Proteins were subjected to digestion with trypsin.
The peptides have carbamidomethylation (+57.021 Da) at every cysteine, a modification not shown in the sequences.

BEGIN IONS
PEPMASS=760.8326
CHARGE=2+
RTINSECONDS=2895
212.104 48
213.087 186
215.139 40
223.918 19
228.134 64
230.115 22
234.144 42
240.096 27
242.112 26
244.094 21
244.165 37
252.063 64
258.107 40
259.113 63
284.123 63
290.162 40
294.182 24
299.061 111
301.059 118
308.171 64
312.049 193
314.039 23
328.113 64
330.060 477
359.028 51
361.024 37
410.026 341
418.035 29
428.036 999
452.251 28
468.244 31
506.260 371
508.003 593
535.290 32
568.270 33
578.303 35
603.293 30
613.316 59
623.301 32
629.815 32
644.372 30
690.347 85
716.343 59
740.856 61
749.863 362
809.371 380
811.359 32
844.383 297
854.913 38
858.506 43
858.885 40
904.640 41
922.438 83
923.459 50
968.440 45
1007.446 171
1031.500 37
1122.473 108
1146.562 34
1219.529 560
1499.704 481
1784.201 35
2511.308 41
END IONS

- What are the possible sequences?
  1) VSDPDYFNDFSSK	0.99

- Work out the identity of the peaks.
  y2 (234.144), b3-H2O (284.123), y4 (468.244), y7 (844.383), y8 (1007.446), y9 (1122.473), y10 (1219.529)